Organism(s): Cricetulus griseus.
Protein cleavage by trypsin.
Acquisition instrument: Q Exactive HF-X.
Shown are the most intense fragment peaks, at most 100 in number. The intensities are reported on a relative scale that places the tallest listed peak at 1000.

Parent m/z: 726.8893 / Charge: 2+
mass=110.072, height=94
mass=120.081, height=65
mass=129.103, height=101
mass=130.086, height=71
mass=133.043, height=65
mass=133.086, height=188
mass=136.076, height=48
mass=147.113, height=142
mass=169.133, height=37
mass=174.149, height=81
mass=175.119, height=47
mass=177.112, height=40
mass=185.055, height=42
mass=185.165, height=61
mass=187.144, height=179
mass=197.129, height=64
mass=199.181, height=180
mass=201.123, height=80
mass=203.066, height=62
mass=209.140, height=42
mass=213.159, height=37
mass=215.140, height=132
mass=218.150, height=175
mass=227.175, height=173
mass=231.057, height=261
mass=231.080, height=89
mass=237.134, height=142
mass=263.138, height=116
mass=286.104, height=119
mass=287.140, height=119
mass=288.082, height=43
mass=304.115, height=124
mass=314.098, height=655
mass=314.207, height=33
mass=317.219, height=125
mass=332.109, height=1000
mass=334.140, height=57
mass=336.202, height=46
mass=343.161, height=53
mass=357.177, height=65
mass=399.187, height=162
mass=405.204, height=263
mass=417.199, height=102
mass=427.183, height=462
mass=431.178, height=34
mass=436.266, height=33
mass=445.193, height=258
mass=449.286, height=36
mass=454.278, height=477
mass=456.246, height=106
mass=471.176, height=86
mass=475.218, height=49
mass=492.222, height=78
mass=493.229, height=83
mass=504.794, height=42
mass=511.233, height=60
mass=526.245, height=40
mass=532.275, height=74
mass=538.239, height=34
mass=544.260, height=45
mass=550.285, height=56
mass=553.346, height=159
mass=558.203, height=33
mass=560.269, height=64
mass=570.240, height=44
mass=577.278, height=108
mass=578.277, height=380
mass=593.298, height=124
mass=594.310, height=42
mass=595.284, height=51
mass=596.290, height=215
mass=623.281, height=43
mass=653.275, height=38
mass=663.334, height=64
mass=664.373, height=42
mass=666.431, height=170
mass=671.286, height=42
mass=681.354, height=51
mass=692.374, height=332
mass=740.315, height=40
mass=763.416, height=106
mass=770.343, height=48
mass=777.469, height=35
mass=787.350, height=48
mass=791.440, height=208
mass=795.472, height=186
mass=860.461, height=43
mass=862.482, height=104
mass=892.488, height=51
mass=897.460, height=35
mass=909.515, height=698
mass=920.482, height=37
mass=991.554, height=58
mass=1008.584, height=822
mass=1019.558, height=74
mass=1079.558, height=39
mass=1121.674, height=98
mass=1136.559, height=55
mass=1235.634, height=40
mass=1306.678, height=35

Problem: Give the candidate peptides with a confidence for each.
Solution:
- N(deam)DTIVNELVHVAK (99%)

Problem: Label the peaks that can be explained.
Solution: 110.072 imm H, 129.103 y1-18, 130.086 y1-17, 147.113 y1, 185.165 int(IV-28), 187.144 int(TI-28), 197.129 int(TI-18), 201.123 y2-17, 203.066 a2, 209.140 int(VH-28), 213.159 int(IV), 215.140 int(TI), 218.150 y2, 237.134 int(VH), 304.115 a3, 314.098 b3-18, 314.207 int(TIV), 317.219 y3, 332.109 b3, 336.202 int(VHV), 343.161 int(VNE), 357.177 int(NEL), 417.199 a4, 427.183 b4-18, 436.266 y4-18, 445.193 b4, 449.286 int(LVHV), 454.278 y4, 456.246 int(IVNE), 504.794 y9^2, 544.260 b5, 553.346 y5, 560.269 b10-17^2, 666.431 y6, 777.469 y7-18, 787.350 b7, 795.472 y7, 892.488 y8-17, 909.515 y8, 991.554 y9-17, 1008.584 y9, 1121.674 y10, 1136.559 b10, 1235.634 b11

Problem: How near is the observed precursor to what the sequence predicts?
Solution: m/z calculated: 726.8883. Resulting error: +1.4 ppm.